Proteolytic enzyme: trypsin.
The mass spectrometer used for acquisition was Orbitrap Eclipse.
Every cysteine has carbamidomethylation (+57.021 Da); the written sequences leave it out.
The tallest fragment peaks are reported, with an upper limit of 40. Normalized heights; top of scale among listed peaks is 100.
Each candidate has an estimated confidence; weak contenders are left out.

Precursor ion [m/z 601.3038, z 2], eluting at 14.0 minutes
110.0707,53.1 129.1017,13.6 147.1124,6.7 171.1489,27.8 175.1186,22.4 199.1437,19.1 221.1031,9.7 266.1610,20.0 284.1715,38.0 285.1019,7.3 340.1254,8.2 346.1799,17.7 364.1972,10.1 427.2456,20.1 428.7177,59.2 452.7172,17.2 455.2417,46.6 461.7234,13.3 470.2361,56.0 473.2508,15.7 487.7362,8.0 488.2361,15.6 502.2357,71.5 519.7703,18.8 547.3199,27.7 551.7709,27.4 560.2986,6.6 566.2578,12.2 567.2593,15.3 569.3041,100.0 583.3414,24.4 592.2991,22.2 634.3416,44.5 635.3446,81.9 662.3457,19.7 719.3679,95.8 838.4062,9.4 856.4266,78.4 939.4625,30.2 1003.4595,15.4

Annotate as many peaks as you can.
y1 +R = 175.1186 | y5 = 547.3199 | y6 +D = 662.3457 | y7 +G = 719.3679 | y8 +H = 856.4266 | y8 2+ = 428.7177 | y9 +M[Oxidation] = 1003.4595 | y9 2+ = 502.2357 | y10 2+ +V = 551.7709 | b2 +VV = 199.1437 | b3 +M[Oxidation] = 346.1799 | y9-CH4SO = 939.4625 | y9-CH4SO 2+ = 470.2361 | y10-CH4SO 2+ = 519.7703 | a2 = 171.1489 | precursor-CH4SO 2+ = 569.3041 | precursor-H2O 2+ = 592.2991 | int. M[Oxidation]H = 285.1019 | Imm-H = 110.0707

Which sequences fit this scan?
VVM[Oxidation]HGDATSIR
Confidence: confident

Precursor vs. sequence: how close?
The m/z calculates to 601.3033, so the error is +0.8 ppm.

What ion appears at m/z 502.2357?
Peak m/z 502.2357 -> y9 2+: the last 9 residues (MHGDATSIR), charge 2+.